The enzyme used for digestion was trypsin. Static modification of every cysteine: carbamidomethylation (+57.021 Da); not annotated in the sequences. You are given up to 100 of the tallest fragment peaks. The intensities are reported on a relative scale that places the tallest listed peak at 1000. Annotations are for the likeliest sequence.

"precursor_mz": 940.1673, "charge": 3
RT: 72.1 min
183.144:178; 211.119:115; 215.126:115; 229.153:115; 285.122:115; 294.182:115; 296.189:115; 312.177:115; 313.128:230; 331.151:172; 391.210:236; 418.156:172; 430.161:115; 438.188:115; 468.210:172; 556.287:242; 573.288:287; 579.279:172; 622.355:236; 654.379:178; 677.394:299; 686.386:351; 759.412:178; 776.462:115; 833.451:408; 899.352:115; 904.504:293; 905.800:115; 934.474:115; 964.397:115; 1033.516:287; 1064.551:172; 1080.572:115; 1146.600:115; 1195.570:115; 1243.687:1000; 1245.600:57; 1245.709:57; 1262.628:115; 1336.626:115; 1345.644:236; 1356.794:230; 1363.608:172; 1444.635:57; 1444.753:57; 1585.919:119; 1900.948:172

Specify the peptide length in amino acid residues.
25 amino acid residues.

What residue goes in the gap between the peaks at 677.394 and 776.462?
It works out to 99.068, which fits valine (V) (residue mass 99.068).

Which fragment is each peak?
int(AEND) = 430.161, b5-NH3 = 556.287, b5 = 573.288, y11(2+) = 622.355, y6 = 677.394, b6 = 686.386, y7-NH3 = 759.412, y7 = 776.462, b7 = 833.451, b8 = 904.504, precursor-NH3(3+) = 934.474, b9 = 1033.516, y10 = 1146.600, y11 = 1243.687, b11-NH3 = 1245.600, b11 = 1262.628, b12-H2O = 1345.644, y12 = 1356.794, b12 = 1363.608, b13-H2O = 1444.753

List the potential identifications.
NPTLFIFAENDTVIPLEQVSTLTQK, high, 99%